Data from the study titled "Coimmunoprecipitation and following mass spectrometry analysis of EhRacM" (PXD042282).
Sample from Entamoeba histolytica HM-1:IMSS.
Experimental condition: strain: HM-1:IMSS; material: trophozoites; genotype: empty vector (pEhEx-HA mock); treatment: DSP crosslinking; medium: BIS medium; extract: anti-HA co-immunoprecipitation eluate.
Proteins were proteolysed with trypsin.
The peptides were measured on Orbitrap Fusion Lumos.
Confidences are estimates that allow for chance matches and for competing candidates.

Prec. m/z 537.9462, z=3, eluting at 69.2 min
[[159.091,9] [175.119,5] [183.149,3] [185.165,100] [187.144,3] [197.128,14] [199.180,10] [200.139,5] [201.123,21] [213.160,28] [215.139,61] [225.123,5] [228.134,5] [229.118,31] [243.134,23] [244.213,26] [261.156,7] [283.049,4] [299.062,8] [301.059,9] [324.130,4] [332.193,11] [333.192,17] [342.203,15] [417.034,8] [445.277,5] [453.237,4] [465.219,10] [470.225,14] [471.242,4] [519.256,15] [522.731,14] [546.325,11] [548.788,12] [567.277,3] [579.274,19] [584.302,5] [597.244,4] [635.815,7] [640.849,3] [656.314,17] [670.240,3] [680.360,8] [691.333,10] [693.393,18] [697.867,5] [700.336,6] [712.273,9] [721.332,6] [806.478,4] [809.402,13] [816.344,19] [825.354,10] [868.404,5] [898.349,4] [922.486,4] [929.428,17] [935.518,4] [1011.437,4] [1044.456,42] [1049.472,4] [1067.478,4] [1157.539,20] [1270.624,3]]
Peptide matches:
- LVEIIDLC[Carbamidomethyl]HGEWK (0.99)
Modified residues: carbamidomethylation on C8; Formula: C73H114N18O21S; Calculated mass: 1610.8127 Da; Mass error: +2.5 ppm; Share of listed intensity explained: 64%; Bonds covered: 9 of 12; Neutral mass: 1610.817 Da; Stretches of unproven order: L1-V2, G10-E11, W12-K13
Annotated peaks:
imm W: 159.091
a2: 185.165
int(VE-CO): 201.123
b2: 213.160
int(EI-CO): 215.139
int(EI-H2O): 225.123
int(VE): 229.118
int(EI): 243.134
int(HGE): 324.130
y2: 333.192
b3: 342.203
y7^2: 465.219
int(EIID): 471.242
y4: 519.256
y8^2: 522.731
y9^2: 579.274
y10^2: 635.815
y5: 656.314
y11-H2O^2: 691.333
y11^2: 700.336
y6: 816.344
y7: 929.428
y8: 1044.456
y9: 1157.539
y10: 1270.624